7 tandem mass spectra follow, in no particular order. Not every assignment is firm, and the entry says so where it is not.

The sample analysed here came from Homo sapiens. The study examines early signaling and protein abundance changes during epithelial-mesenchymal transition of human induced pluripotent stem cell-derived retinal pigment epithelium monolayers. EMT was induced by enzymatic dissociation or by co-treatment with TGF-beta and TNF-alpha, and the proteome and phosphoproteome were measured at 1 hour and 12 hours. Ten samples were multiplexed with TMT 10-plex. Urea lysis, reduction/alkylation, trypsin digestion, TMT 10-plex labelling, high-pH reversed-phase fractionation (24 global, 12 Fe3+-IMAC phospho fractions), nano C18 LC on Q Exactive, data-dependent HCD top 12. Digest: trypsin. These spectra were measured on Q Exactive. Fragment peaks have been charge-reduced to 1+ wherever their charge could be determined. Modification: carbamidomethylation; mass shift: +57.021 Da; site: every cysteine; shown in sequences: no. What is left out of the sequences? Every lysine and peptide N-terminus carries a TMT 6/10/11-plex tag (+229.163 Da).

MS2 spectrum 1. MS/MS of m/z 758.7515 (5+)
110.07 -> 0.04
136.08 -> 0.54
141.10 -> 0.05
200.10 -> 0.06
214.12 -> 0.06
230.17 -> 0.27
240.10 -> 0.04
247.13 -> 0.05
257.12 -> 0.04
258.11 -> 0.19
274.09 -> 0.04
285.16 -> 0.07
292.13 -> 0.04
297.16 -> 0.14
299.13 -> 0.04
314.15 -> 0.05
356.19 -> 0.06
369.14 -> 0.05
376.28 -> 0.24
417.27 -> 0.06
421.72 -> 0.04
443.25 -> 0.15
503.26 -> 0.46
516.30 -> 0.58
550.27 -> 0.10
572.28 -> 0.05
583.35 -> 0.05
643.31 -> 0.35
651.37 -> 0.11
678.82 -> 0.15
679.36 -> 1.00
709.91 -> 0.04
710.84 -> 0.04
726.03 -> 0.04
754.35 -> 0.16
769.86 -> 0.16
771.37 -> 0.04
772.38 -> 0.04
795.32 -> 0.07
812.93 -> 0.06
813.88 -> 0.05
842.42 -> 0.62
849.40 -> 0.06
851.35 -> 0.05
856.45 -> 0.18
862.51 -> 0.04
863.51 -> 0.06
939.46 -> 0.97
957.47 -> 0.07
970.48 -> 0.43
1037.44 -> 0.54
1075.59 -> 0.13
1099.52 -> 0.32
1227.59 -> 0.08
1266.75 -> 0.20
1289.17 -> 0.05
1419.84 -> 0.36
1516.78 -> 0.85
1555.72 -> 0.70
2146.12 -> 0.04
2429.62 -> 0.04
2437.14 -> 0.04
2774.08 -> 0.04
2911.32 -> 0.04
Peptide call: ASQYYQEQEQAAAAAAAASTQAQGQPAQAS(+79.97)PSSGR (very likely)
Monoisotopic mass: 3788.7230 Da; Cleavages seen: 9 of 34; Order taken from the database: A1-Q3, E9-A11, A12-Q25, P26-S30, P31-R35
Fragment assignments: 679.36 [b4], 939.46 [y10-H3PO4], 1555.72 [b11], 842.42 [b5], 516.30 [b3], 136.08 [imm. Y], 1037.44 [y10], 503.26 [y5], 970.48 [b6], 643.31 [y7-H3PO4], 1099.52 [b7], 230.17 [cleaved tag], 258.11 [internal-QE], 297.16 [internal-QPA], 651.37 [a4], 1227.59 [b8], 285.16 [internal-AAAA], 200.10 [internal-QA], 214.12 [internal-AAA], 314.15 [internal-QGQ], 572.28 [y6-H3PO4], 851.35 [y8-H2O], 292.13 [internal-QY], 257.12 [internal-AQG], 240.10 [internal-QE-H2O], 771.37 [y8-H3PO4]

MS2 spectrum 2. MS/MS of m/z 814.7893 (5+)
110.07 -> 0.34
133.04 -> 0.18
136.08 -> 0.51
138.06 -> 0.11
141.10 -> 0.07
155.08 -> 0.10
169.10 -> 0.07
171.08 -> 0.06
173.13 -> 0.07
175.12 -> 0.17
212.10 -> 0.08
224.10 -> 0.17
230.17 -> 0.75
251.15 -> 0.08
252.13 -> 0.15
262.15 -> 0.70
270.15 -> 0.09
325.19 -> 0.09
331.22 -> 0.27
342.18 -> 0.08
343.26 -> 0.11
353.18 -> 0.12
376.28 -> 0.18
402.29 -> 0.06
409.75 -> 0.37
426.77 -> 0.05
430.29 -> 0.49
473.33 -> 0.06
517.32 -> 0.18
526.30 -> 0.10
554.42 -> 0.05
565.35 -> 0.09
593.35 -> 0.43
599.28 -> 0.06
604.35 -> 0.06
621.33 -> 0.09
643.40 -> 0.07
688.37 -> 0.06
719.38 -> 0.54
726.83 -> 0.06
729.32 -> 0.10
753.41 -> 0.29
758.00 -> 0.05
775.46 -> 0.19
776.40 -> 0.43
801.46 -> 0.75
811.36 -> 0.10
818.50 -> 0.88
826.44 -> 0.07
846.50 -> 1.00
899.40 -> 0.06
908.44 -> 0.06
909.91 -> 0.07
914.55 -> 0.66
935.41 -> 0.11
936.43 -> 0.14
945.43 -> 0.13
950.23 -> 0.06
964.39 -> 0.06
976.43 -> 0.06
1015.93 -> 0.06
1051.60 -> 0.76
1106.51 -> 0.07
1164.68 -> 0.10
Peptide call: TVSSDGCST(+79.97)PSREEGGCSLASTPATTLHLLQLSGQR (toss-up) / TVSSDGCS(+79.97)TPSREEGGCSLASTPATTLHLLQLSGQR (long shot) / TVSSDGCSTPS(+79.97)REEGGCSLASTPATTLHLLQLSGQR (long shot)
Positional isomers that this scan does not fully resolve.
Fragment assignments, taking the likeliest candidate: 1051.60 [y9], 230.17 [cleaved tag], 801.46 [y7], 914.55 [y8], 719.38 [b5], 430.29 [b2], 776.40 [b6], 110.07 [imm. H], 331.22 [b1], 517.32 [b3], 133.04 [imm. C(cam)], 175.12 [y1], 252.13 [internal-TPA-H2O], 936.43 [b7], 526.30 [y9 2+], 1164.68 [y10], 621.33 [internal-PATTLH], 270.15 [internal-TPA], 909.91 [b16-H3PO4 2+], 1106.51 [b9-H3PO4], 604.35 [b4], 908.44 [a7], 599.28 [internal-PSREE], 402.29 [a2], 688.37 [y6]

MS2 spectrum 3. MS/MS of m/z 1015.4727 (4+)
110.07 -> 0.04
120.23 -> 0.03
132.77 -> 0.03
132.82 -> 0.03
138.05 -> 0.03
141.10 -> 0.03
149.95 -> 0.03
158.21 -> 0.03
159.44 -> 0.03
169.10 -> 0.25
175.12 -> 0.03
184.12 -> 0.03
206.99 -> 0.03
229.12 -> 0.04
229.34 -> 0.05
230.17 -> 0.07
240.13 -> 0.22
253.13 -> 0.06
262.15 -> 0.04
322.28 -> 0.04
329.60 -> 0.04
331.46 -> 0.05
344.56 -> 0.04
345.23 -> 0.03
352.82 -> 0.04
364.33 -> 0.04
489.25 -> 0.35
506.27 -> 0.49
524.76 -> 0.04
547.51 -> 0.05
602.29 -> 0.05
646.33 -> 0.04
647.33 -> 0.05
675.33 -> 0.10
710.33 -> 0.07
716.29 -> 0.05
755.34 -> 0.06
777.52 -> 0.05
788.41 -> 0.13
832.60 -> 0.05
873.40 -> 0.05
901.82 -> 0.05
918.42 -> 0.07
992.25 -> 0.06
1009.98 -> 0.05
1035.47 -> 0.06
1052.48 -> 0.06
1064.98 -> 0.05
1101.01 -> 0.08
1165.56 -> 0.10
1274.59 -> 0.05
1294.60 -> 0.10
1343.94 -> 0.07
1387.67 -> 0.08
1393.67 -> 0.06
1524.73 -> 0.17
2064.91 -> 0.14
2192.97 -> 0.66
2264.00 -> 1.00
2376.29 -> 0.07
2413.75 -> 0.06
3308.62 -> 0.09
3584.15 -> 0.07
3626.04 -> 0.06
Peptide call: GSDWLGDQDAIHYM(+15.99)TEQAPAAVVELENYGM(+15.99)PFSR (very likely)
Monoisotopic mass: 4057.8665 Da; Cleavages seen: 14 of 33; Order taken from the database: G1-D3, G6-A10, Y13-E16, P19-N27, G29-M30, P31-F32
Fragment assignments: 2264.00 [b18], 2192.97 [b17], 506.27 [y4], 489.25 [b3], 169.10 [internal-AP], 240.13 [internal-APA], 1524.73 [b12], 2064.91 [b16], 788.41 [b5], 1294.60 [y11-CH4SO], 675.33 [b4], 1165.56 [y10-CH4SO], 1387.67 [b11], 710.33 [y6], 230.17 [cleaved tag], 1052.48 [y9-CH4SO], 1393.67 [y12-CH4SO], 1274.59 [b10], 873.40 [y7], 647.33 [a4], 229.12 [internal-VE], 262.15 [y2], 110.07 [imm. H], 141.10 [internal-AP-CO], 175.12 [y1]

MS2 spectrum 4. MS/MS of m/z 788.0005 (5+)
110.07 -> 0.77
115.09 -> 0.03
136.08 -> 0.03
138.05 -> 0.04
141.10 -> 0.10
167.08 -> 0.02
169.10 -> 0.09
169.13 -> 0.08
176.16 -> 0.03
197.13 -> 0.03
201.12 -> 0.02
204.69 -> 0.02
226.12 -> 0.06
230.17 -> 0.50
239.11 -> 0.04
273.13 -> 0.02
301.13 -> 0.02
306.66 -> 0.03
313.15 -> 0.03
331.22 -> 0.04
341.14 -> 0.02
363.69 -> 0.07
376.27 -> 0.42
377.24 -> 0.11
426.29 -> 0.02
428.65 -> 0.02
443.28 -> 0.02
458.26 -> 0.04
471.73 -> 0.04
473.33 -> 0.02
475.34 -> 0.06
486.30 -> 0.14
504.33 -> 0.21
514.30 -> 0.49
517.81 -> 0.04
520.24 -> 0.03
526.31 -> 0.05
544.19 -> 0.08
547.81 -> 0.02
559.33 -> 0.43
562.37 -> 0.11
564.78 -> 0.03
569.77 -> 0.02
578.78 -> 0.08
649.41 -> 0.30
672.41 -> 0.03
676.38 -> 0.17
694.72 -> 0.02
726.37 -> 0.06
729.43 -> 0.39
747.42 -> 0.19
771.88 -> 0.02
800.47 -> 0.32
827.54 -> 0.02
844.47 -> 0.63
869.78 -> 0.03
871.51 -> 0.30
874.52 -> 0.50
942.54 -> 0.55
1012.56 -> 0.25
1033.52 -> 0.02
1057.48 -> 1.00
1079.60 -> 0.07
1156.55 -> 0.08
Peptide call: TIDLGAAAHYTGDKASPDQNASTHT(+79.97)PQSSVK (toss-up) / TIDLGAAAHYTGDKAS(+79.97)PDQNASTHTPQSSVK (long shot) / TIDLGAAAHYT(+79.97)GDKASPDQNASTHTPQSSVK (long shot)
Positional isomers that this scan does not fully resolve.
Fragment assignments, taking the likeliest candidate: 110.07 [imm. H], 942.54 [b8], 230.17 [cleaved tag], 874.52 [y6], 559.33 [b3], 376.27 [y1], 729.43 [b5], 800.47 [b6], 871.51 [b7], 649.41 [y4], 562.37 [y3], 544.19 [internal-HT(+79.97)PQ], 1079.60 [b9], 226.12 [internal-PQ], 475.34 [y2], 331.22 [b1], 239.11 [internal-TH], 672.41 [b4], 136.08 [imm. Y], 313.15 [internal-PQS], 273.13 [internal-HY-CO], 341.14 [internal-PDQ], 547.81 [y8-H3PO4 2+], 426.29 [b2-H2O], 301.13 [internal-HY]

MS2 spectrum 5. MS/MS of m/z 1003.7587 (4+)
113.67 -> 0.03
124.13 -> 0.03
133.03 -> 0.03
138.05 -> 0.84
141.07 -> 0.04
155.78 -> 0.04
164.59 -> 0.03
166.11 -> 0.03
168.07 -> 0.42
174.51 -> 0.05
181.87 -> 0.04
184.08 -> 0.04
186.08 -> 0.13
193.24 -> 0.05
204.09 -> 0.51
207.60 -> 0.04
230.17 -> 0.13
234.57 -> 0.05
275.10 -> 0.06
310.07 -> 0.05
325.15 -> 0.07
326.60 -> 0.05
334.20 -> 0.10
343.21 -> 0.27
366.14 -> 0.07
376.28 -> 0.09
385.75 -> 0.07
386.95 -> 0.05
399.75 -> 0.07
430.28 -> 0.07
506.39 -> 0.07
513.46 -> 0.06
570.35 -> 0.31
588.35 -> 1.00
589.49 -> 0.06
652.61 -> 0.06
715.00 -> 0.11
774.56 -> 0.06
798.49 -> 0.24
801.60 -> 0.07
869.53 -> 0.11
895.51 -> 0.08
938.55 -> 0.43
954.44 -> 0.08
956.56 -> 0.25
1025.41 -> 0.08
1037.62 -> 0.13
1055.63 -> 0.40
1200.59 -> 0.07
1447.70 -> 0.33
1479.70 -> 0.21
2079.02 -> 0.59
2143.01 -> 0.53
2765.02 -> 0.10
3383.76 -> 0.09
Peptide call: TVGTPIASVPGSTNTGTVPGSEKDSDSM(+15.99)ETEEK (very likely)
Monoisotopic mass: 4011.0087 Da; Cleavages seen: 8 of 32; Order taken from the database: T1-V2, G3-T4, P5-I6, P10-V18, P19-E32
Fragment assignments: 588.35 [b4], 2079.02 [y15-CH4SO], 2143.01 [y15], 938.55 [b8-H2O], 1055.63 [b9], 570.35 [b4-H2O], 956.56 [b8], 798.49 [b6], 1037.62 [b9-H2O], 230.17 [cleaved tag], 869.53 [b7], 715.00 [y15 3+], 376.28 [y1], 430.28 [b2]

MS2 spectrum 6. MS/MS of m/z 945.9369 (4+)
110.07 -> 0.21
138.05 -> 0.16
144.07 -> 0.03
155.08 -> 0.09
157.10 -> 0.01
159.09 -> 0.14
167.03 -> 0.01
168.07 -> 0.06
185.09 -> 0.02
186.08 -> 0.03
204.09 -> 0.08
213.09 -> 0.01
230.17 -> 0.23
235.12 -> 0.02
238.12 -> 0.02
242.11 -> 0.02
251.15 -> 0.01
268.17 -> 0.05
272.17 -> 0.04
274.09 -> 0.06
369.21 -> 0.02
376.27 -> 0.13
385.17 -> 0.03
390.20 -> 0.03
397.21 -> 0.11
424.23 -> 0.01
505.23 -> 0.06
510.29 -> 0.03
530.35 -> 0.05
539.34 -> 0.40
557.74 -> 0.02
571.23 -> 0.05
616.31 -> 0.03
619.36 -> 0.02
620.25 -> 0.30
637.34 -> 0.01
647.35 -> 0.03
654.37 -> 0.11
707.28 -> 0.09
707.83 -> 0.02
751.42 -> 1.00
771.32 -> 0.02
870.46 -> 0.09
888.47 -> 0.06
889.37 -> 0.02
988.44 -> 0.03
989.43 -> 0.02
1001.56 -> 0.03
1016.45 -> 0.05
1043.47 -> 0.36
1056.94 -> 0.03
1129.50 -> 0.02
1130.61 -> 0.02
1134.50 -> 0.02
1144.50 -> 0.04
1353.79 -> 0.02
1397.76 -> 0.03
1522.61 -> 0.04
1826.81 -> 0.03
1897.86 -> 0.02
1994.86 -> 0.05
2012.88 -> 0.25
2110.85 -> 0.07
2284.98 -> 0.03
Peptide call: CDDSPRT(+79.97)PSNTPSAEADWSPGLELHPDYK (very likely)
Monoisotopic mass: 3779.7180 Da; Cleavages seen: 14 of 28; Order taken from the database: P5-T7, P8-D17, W18-S19, P20-L22
Fragment assignments: 751.42 [y4], 539.34 [y2], 1043.47 [b7-H3PO4], 620.25 [b3], 2012.88 [b17-H3PO4], 230.17 [cleaved tag], 110.07 [imm. H], 159.09 [imm. W], 376.27 [y1], 397.21 [internal-PGLE], 654.37 [y3], 155.08 [internal-PG], 707.28 [b4], 870.46 [y5-H2O], 2110.85 [b17], 505.23 [b2], 888.47 [y5], 571.23 [b7 2+], 268.17 [internal-PGL], 1522.61 [b11-H2O], 647.35 [internal-PGLELH], 390.20 [b1], 1397.76 [y10], 1001.56 [y6], 1826.81 [b15-H3PO4], 510.29 [internal-PGLEL], 385.17 [internal-PSAE], 889.37 [b14-H2O 2+], 185.09 [internal-SP], 242.11 [internal-SPG], 1130.61 [y7], 1897.86 [b16-H3PO4], 235.12 [internal-HP], 213.09 [internal-PD], 251.15 [internal-LH], 637.34 [y3-NH3], 157.10 [internal-SP-CO]

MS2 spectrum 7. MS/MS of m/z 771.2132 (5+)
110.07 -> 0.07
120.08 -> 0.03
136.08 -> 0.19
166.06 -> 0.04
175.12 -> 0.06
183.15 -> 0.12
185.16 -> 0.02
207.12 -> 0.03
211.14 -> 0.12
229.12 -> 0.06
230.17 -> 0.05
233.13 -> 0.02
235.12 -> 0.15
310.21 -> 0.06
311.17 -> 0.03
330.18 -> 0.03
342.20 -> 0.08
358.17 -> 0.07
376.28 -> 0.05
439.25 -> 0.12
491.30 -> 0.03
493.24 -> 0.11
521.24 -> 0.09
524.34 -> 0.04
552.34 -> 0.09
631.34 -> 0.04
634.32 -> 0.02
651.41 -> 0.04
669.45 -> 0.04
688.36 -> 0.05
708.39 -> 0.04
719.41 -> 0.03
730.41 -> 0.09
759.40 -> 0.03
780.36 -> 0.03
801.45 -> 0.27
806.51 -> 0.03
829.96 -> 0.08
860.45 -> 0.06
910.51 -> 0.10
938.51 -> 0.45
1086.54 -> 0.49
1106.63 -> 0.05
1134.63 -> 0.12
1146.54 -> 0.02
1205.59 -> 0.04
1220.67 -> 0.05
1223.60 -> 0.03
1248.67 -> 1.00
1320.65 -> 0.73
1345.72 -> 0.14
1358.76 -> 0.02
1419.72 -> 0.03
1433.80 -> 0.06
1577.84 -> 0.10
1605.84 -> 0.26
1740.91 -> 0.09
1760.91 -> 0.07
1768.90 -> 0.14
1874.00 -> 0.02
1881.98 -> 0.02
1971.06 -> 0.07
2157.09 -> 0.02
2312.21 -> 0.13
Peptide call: QCIVAHPVNPPYYIPLVELVPHPETAPTTVDR (near certain)
Monoisotopic mass: 3851.0283 Da; Cleavages seen: 20 of 31; Order taken from the database: Q1-I3, P7-V8, P11-Y12, V17-L19, P23-E24, P27-D31
Fragment assignments: 1248.67 [b9], 1320.65 [y12], 1086.54 [y10], 938.51 [b6], 801.45 [b5], 1605.84 [b12], 136.08 [imm. Y], 235.12 [internal-HP], 1768.90 [b13], 1345.72 [b10], 183.15 [internal-IP-CO], 1134.63 [b8], 211.14 [internal-IP], 439.25 [internal-PLVE], 1577.84 [a12], 910.51 [a6], 1740.91 [a13], 552.34 [internal-PLVEL], 521.24 [internal-PPYY], 730.41 [b4], 342.20 [internal-LVE], 1760.91 [y16], 110.07 [imm. H], 358.17 [internal-PPY], 1971.06 [y18], 310.21 [internal-PLV], 860.45 [y8], 175.12 [y1], 229.12 [internal-VE], 1220.67 [a9], 1106.63 [a8], 688.36 [y6], 230.17 [cleaved tag], 631.34 [b3], 651.41 [internal-PLVELV], 1205.59 [y11-H2O], 1419.72 [y13], 311.17 [internal-PVN], 1223.60 [y11], 207.12 [internal-HP-CO], 759.40 [y7], 1874.00 [y17], 634.32 [internal-PPYYI], 1881.98 [b14]